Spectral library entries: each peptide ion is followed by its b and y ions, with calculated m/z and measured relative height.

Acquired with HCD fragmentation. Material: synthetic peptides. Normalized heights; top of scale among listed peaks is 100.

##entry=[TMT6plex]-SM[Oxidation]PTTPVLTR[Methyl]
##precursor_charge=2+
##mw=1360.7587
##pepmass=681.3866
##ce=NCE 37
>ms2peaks
(189.135,100) y1,
(290.182,7) y2,
(300.197,2) y5²⁺,
(317.202,74) b1,
(401.245,5) y7²⁺,
(403.266,4) y3,
(449.771,2) y8²⁺,
(464.238,23) b2,
(599.388,39) y5,
(662.338,5) b4,
(700.435,24) y6,
(763.386,21) b5,
(801.483,7) y7,
(898.536,68) y8,
(959.507,9) b7,
(1045.571,3) y9,
(1072.591,5) b8,
(1173.639,2) b9

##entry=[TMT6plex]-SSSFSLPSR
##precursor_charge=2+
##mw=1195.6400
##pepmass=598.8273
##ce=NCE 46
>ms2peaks
(175.119,100) y1,
(262.151,6) y2,
(280.164,1) y5²⁺,
(317.202,26) b1,
(359.204,47) y3,
(404.234,27) b2,
(472.288,13) y4,
(491.266,89) b3,
(559.320,10) y5,
(638.335,79) b4,
(706.388,8) y6,
(725.367,82) b5,
(793.420,8) y7,
(838.451,7) b6,
(880.452,7) y8

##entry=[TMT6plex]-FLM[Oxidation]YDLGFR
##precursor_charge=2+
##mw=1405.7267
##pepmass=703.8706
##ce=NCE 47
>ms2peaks
(175.119,74) y1,
(322.187,7) y2,
(377.239,79) b1,
(379.209,11) y3,
(490.323,38) b2,
(492.293,100) y4,
(607.320,5) y5,
(637.358,5) b3,
(770.383,6) y6,
(915.448,1) b5